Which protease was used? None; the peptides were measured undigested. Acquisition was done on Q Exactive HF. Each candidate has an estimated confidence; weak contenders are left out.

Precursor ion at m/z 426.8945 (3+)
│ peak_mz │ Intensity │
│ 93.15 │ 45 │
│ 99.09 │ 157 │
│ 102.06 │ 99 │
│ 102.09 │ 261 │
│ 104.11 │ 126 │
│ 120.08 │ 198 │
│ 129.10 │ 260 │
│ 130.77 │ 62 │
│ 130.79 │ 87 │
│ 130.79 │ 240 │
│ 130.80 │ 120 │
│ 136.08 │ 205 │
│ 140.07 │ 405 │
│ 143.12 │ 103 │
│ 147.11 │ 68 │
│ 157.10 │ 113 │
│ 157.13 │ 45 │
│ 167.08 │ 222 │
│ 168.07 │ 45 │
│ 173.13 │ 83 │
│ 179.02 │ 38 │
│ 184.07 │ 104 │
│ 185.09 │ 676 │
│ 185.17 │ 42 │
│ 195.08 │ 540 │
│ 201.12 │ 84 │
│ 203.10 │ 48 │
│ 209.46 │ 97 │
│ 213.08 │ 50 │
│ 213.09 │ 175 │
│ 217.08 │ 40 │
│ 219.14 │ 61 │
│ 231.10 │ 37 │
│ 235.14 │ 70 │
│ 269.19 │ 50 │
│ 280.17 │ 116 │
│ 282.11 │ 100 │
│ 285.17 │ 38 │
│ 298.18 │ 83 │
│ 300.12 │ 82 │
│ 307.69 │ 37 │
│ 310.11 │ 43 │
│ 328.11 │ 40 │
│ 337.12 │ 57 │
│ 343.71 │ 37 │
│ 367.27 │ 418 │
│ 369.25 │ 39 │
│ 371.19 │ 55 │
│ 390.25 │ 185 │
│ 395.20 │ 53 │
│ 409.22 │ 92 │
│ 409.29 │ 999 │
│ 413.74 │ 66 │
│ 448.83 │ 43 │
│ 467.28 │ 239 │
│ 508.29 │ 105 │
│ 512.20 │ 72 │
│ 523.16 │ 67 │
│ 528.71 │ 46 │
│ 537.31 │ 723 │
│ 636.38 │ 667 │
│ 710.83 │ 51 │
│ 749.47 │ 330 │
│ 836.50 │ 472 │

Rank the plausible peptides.
ETDPSLVFSRK
Confidence: 99%

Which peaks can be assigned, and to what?
537.31 (y4), 636.38 (y5), 836.50 (y7), 749.47 (y6), 129.10 (y1-H2O), 467.28 (y8²⁺), 120.08 (Imm-F), 390.25 (y3), 213.09 (b2-H2O), 280.17 (int PSL-H2O), 282.11 (int DPS-H2O), 102.06 (a1), 298.18 (int PSL), 300.12 (int DPS), 512.20 (b5-H2O), 147.11 (y1), 203.10 (a2), 328.11 (b3-H2O), 231.10 (b2)

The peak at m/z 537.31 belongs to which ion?
m/z 537.31: y4, the last 4 residues (FSRK), charge 1+.

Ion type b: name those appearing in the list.
b2.

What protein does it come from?
Nipped-B-like protein (NIPBL, Q6KC79), residues 1664 to 1674.

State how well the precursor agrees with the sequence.
Theory gives m/z 426.8945; the error is then +0.1 ppm.